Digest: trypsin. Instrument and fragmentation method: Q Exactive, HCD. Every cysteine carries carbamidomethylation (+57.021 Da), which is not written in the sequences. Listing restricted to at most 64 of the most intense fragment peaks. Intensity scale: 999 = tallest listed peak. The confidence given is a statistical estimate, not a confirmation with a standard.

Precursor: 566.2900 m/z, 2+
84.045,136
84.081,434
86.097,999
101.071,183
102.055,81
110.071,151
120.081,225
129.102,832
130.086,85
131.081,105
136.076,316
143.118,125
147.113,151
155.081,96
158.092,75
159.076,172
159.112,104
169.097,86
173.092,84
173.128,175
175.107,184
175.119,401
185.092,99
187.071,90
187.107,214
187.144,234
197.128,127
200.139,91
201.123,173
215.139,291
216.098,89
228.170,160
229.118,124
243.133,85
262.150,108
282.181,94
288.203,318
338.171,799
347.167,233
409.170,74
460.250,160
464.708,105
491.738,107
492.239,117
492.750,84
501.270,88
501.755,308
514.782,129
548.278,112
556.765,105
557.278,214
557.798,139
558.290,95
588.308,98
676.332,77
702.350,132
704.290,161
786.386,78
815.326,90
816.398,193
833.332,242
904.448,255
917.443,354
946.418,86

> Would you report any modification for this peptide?
None.

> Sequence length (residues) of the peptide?
10 residues long.

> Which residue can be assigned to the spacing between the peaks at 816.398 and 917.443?
The difference is 101.045, which corresponds to threonine (T), residue mass 101.048.

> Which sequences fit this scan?
1. LTTNNQLGDR | 99%

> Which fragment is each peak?
* 175.12 = y1
* 347.17 = y3
* 460.25 = y4
* 588.31 = y5
* 702.35 = y6
* 816.40 = y7
* 917.44 = y8
* 215.14 = b2
* 158.09 = y1-NH3
* 197.13 = b2-H2O
* 187.14 = a2
* 84.05 = Q-NH3 immonium
* 86.10 = L/I immonium
* 101.07 = Q immonium

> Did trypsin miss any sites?
No, none.

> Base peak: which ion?
The ion at m/z 86.097 is L/I immonium, corresponding to the immonium ion of leucine or isoleucine.

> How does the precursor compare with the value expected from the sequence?
The error is -2.3 ppm relative to the theoretical m/z of 566.2913.